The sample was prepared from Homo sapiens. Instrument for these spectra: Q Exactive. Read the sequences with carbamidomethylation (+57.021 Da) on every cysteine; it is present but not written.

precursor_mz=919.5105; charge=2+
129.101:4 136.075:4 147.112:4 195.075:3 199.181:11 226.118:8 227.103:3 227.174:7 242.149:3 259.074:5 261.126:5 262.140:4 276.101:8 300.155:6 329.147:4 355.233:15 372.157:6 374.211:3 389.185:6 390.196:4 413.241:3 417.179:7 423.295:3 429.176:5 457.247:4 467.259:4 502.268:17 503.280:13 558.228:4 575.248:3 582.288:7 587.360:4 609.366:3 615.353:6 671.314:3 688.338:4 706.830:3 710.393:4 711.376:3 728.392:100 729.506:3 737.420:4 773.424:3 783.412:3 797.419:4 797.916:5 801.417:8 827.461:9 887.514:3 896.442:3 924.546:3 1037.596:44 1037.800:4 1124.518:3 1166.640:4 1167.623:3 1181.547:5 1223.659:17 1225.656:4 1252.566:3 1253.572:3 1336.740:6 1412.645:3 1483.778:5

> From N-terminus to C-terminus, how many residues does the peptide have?
The peptide is 16 residues long.

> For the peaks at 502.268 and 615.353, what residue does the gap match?
The separation is 113.085, consistent with leucine or isoleucine (L/I) at residue mass 113.084.

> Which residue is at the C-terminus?
Lysine, written K.

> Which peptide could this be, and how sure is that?
#1 LIQM(ox)LGEPLVPQLQDK, 99%

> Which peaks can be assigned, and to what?
147.11: y1
262.14: y2
390.20: y3
503.28: y4
728.39: y6
827.46: y7
1037.60: y9
1166.64: y10
1223.66: y11
1336.74: y12
1483.78: y13
227.17: b2
355.23: b3
502.27: b4
615.35: b5
801.42: b7
129.10: y1-H2O
797.42: y14-H2O^2+
797.92: y14-NH3^2+
737.42: b7-CH4SO
783.41: b7-H2O
199.18: a2
587.36: a5
773.42: a7
887.51: prec-CH4SO^2+
226.12: int. PQ
227.10: int. EP
242.15: int. IQ
261.13: int. M(ox)L
276.10: int. QM(ox)
300.16: int. LGE
389.19: int. IQM(ox)
467.26: int. PQLQ
582.29: int. PQLQD

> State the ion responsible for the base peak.
The annotation at m/z 728.392 is y6, which stands for the last 6 residues (PQLQDK), charge 1+.

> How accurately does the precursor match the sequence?
Compared with the calculated m/z (919.5082), the error amounts to +2.5 ppm.

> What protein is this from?
SUMO-interacting motif-containing protein 1 (SIMC1, Q8NDZ2), residues 829 to 844.